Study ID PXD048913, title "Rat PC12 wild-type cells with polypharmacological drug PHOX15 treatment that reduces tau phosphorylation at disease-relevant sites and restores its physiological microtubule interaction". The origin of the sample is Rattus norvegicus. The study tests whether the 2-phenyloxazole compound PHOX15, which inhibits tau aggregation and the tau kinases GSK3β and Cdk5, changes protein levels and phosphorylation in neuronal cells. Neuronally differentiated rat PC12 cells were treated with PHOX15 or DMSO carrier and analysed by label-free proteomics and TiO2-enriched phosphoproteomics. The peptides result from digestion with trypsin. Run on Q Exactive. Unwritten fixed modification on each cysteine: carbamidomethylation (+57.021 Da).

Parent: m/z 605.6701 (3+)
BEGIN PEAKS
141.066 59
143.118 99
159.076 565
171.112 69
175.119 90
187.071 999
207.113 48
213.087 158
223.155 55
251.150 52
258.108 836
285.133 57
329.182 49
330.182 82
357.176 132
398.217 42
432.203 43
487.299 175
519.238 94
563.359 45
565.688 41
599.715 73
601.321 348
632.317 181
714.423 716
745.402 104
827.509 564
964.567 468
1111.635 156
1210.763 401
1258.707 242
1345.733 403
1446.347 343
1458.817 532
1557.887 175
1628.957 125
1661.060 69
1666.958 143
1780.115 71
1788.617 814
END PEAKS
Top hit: DAAVLSFFHILNGAALR
Posterior probability: 99%
Mods: none
Mass error: +2.5 ppm
Share of listed intensity explained: 68%
Backbone bonds with an ion: 11 of 16
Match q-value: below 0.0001
Protein match: Leucine-rich PPR motif-containing protein, mitochondrial (Lrpprc, Q5SGE0)
Location: 782-798
Organism: Rattus norvegicus
Order not fixed by the main ion series: D1-A2, L11-N12, G13-L16
Fragment annotation:
175.119	y1
487.299	y5
714.423	y7
827.509	y8
964.567	y9
1111.635	y10
1258.707	y11
1345.733	y12
1458.817	y13
1557.887	y14
187.071	b2
258.108	b3
357.176	b4
159.076	a2
329.182	a4
143.118	int. AV-CO
171.112	int. AV
223.155	int. HI-CO
251.150	int. HI
285.133	int. FH
398.217	int. FHI
432.203	int. FFH
519.238	int. SFFH